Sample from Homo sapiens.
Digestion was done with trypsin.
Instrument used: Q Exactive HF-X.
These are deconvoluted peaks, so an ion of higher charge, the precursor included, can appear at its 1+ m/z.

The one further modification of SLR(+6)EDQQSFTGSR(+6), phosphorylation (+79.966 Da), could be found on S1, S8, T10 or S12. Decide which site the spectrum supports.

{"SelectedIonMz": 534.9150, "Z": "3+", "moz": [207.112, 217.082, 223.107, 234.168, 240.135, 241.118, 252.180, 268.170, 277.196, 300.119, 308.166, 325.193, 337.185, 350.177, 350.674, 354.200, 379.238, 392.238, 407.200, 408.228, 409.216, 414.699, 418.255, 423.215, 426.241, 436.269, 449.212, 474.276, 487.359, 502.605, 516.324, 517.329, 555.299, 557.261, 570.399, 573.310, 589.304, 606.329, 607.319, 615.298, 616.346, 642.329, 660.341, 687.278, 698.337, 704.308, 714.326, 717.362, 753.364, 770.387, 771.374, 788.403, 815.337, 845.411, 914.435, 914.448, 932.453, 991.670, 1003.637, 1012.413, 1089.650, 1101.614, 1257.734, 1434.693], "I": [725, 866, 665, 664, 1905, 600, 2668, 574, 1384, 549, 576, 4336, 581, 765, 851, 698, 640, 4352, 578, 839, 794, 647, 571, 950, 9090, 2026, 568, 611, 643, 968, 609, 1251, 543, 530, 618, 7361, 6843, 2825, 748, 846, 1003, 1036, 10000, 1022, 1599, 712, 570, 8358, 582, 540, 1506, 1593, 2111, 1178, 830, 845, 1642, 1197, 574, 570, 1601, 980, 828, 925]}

S(ph)LR(+6)EDQQSFTGSR(+6), with S1 as the site. For y6 at 660.341, y7 at 788.403 and b6 at 815.337, S1 gives a match and placement on S8 gives none. For y4 at 426.241, y5 at 573.310 and y6 at 660.341, S1 gives a match and placement on T10 gives none. What is seen for y4 at 426.241, y5 at 573.310 and y6 at 660.341 fits S1 and does not fit S12.

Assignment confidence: 0.99
Fragment ions: 268.170 -> y2 +SR(+6), 325.193 -> y3 +G, 426.241 -> y4 +T, 573.310 -> y5 +F, 660.341 -> y6 +S, 788.403 -> y7 +Q, 687.278 -> b5, 815.337 -> b6 +Q, 308.166 -> y3-NH3, 408.228 -> y4-H2O, 409.216 -> y4-NH3, 555.299 -> y5-H2O, 642.329 -> y6-H2O, 770.387 -> y7-H2O, 771.374 -> y7-NH3, 474.276 -> b4-H3PO4, 589.304 -> b5-H3PO4, 717.362 -> b6-H3PO4, 845.411 -> b7-H3PO4, 423.215 -> b7-H3PO4²⁺, 932.453 -> b8-H3PO4, 1012.413 -> b8-H2O, 407.200 -> internal R(+6)ED